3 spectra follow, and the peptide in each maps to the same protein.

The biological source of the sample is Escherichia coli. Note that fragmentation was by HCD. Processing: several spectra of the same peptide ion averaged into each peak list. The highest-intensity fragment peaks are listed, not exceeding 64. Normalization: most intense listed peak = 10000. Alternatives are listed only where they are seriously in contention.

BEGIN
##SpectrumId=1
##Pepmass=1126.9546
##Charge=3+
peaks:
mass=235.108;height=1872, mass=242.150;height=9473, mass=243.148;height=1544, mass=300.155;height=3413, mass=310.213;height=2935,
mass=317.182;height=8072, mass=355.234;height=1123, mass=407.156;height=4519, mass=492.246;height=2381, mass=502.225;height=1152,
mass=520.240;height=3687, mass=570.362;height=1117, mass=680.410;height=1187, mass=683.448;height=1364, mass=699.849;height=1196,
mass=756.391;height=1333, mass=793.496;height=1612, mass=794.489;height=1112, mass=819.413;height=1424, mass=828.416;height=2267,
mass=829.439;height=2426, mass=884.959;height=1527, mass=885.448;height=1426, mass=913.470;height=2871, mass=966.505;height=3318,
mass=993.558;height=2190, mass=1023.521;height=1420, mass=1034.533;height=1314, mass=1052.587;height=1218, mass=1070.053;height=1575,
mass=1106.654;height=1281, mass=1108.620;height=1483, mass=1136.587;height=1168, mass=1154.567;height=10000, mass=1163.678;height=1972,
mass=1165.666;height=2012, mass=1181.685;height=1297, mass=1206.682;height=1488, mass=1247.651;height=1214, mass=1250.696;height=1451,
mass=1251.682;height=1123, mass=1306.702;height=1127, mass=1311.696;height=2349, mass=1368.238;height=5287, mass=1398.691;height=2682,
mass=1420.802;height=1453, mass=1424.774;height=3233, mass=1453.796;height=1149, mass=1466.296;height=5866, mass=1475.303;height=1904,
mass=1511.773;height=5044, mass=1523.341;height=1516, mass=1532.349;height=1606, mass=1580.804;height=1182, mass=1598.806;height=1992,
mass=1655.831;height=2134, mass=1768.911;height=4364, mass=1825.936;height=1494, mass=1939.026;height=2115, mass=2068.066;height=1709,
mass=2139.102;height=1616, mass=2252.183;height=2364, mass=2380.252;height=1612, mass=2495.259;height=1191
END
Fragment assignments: 317.182 = y3+; 235.108 = b2+; 407.156 = b4+; 520.240 = b5+; 829.439 = b8+; 966.505 = b9+; 1023.521 = b10+; 1154.567 = b11+; 1398.691 = b13+; 699.849 = b13++; 1511.773 = b14+; 756.391 = b14++; 1598.806 = b15+; 1655.831 = b16+; 828.416 = b16++; 1768.911 = b17+; 884.959 = b17++; 1825.936 = b18+; 913.470 = b18++; 1939.026 = b19+; 2068.066 = b20+; 1034.533 = b20++; 2139.102 = b21+; 1070.053 = b21++; 2252.183 = b22+; 2380.252 = b23+; 1247.651 = b24++; 1311.696 = b25++; 1368.238 = b26++; 1424.774 = b27++; 1475.303 = b28++; 300.155 = y3-NH3+; 502.225 = b5-H2O+; 1580.804 = b15-H2O+; 819.413 = b16-H2O++; 1466.296 = b28-H2O++; 1523.341 = b29-NH3++; 492.246 = a5+; 242.150 = internal LQ; 243.148 = internal NK; 310.213 = internal PLV; 355.234 = internal ILQ; 885.448 = b17++ M+1
Potential peptides:
1. SFGDIPLVHGMPFISGIGIEALQNKILTILQG | 99%

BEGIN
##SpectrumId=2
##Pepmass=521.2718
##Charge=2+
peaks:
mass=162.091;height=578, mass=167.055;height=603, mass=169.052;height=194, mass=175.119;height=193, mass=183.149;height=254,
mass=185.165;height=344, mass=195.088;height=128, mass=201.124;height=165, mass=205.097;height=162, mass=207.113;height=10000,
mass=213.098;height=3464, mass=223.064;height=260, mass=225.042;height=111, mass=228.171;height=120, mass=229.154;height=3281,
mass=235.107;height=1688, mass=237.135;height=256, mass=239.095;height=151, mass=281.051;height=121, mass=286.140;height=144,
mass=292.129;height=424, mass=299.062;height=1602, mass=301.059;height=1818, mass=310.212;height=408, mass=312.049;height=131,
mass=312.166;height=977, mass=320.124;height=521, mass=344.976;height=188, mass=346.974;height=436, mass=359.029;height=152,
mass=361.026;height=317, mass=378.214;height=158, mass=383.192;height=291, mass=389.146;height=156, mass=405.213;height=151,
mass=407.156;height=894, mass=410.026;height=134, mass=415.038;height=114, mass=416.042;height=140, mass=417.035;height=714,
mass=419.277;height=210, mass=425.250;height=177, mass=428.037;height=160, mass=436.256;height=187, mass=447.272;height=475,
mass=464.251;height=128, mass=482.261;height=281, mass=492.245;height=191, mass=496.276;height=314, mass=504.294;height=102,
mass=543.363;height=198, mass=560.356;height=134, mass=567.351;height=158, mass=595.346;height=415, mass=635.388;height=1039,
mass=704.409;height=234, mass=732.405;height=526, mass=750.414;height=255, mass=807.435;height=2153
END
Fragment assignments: 213.098 = y2+; 312.166 = y3+; 425.250 = y4+; 635.388 = y6+; 750.414 = y7+; 807.435 = y8+; 235.107 = b2+; 292.129 = b3+; 407.156 = b4+; 195.088 = y2-H2O+; 732.405 = y7-H2O+; 389.146 = b4-H2O+; 207.113 = a2+; 205.097 = internal FG; 237.135 = internal VH; 286.140 = internal GDI; 310.212 = internal PLV; 320.124 = internal FGD; 383.192 = internal GDIP; 447.272 = internal PLVH
Potential peptides:
1. SFGDIPLVHG | 99%

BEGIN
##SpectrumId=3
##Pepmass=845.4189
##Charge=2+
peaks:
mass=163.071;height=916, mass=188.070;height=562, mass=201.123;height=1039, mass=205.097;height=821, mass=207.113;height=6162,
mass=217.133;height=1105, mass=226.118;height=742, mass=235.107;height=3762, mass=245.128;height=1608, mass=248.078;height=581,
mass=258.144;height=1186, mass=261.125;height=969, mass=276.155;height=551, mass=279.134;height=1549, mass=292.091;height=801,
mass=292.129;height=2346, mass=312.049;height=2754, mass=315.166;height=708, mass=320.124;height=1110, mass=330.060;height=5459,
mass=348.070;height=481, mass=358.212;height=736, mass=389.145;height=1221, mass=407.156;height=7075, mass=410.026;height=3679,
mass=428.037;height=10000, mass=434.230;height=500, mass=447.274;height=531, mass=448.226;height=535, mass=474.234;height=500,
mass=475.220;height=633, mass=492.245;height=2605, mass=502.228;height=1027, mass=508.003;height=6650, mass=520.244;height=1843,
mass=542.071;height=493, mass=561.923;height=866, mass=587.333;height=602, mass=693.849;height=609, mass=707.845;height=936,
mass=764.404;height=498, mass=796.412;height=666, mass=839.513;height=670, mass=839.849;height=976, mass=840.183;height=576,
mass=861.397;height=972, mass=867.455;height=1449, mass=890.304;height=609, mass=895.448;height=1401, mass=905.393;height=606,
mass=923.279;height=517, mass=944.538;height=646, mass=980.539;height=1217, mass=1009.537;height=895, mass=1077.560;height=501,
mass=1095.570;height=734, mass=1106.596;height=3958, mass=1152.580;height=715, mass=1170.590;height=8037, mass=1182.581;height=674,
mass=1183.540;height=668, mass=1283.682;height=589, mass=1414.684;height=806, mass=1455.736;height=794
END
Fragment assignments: 163.071 = y2+; 276.155 = y3+; 861.397 = y8+; 1283.682 = y12+; 1455.736 = y14+; 235.107 = b2+; 292.129 = b3+; 407.156 = b4+; 520.244 = b5+; 1414.684 = b13+; 707.845 = b13++; 258.144 = y3-H2O+; 1009.537 = y10-CH4SO+; 1106.596 = y11-CH4SO+; 389.145 = b4-H2O+; 502.228 = b5-H2O+; 207.113 = a2+; 492.245 = a5+; 320.124 = internal FGD; 358.212 = internal PFI; 447.274 = internal PLVH
Potential peptides:
1. SFGDIPLVHGM(ox)PFISG | 99%

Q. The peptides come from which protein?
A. PTS system galactitol-specific EIIB component (gatB, P37188).

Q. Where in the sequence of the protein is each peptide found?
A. SFGDIPLVHG (63-72), SFGDIPLVHGMPFISG (63-78), SFGDIPLVHGMPFISGIGIEALQNKILTILQG (63-94).

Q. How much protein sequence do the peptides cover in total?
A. 34% of the protein: 32 of 94 residues.